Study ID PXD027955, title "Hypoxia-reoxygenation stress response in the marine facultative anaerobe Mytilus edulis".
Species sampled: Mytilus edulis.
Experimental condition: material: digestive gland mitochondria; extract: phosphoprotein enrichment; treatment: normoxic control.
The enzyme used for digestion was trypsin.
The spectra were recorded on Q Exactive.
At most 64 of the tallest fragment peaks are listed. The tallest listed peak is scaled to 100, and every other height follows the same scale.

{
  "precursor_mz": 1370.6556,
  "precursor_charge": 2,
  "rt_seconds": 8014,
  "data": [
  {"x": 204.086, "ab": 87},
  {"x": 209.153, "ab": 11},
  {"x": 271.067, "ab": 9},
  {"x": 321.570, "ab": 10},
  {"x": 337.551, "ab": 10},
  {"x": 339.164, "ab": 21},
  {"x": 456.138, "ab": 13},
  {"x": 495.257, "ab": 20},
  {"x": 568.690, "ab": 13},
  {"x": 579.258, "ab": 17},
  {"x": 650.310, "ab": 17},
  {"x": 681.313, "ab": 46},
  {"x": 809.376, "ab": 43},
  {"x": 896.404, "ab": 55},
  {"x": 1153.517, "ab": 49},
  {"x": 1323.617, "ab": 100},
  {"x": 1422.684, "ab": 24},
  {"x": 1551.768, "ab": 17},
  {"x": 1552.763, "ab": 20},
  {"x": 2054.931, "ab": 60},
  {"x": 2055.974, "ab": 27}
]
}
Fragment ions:
y5 495.257
y7 681.313
y9 809.376
y10 896.404
y12 1153.517
y14 1323.617
y15 1422.684
y21 2054.931
b3-H2O 339.164
Matches:
1. EQVESLGGEFLEVGIQESGAGEGGYAK (90%)
Modified residues: none
Chemical formula: C118H182N30O45
Theoretical neutral mass: 2739.2875 Da
Explained intensity: 62%
Bond coverage: 8 of 26
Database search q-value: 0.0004
Protein: proton-translocating NAD(P)(+) transhydrogenase (MEDL_67660, A0A8S3VMN0)
Residues: 253-279
Taxon: Mytilus edulis
Order taken from the database: E1-L6, G7-E12, G14-I15, Q16-E17, G19-A20, G21-E22, G23-K27